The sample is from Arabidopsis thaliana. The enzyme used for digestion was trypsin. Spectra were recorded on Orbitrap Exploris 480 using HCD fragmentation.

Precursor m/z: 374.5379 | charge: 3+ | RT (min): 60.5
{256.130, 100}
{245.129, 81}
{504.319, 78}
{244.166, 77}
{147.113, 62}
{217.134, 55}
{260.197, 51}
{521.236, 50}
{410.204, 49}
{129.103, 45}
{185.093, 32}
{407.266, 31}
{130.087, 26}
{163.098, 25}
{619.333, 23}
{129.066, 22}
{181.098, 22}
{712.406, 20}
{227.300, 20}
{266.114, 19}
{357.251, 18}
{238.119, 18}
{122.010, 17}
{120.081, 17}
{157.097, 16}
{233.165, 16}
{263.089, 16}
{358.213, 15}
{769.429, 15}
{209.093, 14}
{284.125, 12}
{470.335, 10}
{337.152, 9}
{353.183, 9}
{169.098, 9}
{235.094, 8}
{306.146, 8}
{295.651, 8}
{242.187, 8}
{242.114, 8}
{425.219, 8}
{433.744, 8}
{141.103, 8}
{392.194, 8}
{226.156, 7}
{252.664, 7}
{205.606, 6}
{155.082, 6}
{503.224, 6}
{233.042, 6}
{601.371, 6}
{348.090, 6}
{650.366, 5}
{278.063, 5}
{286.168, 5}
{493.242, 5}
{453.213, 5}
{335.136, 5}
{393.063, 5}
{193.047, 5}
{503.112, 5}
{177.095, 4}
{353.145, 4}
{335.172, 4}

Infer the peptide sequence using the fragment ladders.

The precursor ion (m/z 374.5379, charge 3+) has a neutral mass of 1120.592 Da.

y ladder, read from the C-terminal end, beginning with water plus a proton (19.018):
y1 147.113: +128.095 = K
y2 260.197: +113.084 = L/I
y3 407.266: +147.069 = F
y4 504.319: +97.053 = P
y5 601.371: +97.052 = P
y6 712.406: +111.035 = E(-18.01)
y7 769.429: +57.023 = G
Last y -> MH+ (whole peptide): 352.17 = a gap of unknown composition

Reading the b ions from the N-terminus, with a proton (1.007) as the start:
b2 185.093: +184.086 = tentatively P + S, order unknown
b3 256.130: +71.037 = A
b4 353.183: +97.053 = P
b5 410.204: +57.021 = G
b6 521.236: +111.032 = E(-18.01)

So far the sequence reads [184.086 Da]APGE[Dehydrated]PPFLK, with masses in place of the unread parts. L = Leu or Ile.

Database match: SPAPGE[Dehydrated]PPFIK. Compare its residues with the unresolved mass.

Gap 184.086 -> SP (184.085)
Whole peptide: calculated 1120.592 Da, measured 1120.592.

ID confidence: 0.85
Fragment matches:
mz,ion
147.11,y1
260.20,y2
407.27,y3
504.32,y4
252.66,y4^2
601.37,y5
712.41,y6
769.43,y7
433.74,y8^2
185.09,b2
256.13,b3
353.18,b4
410.20,b5
521.24,b6
129.10,y1-H2O
130.09,y1-NH3
242.19,y2-H2O
238.12,b3-H2O
335.17,b4-H2O
392.19,b5-H2O
503.22,b6-H2O
157.10,a2
493.24,a6
141.10,internal PA-CO
155.08,internal PG
169.10,internal PA
181.10,internal E[Dehydrated]P-CO
209.09,internal E[Dehydrated]P
217.13,internal PF-CO
245.13,internal PF
266.11,internal PGE[Dehydrated]
306.15,internal E[Dehydrated]PP
337.15,internal APGE[Dehydrated]
358.21,internal PFI
453.21,internal E[Dehydrated]PPF
120.08,imm F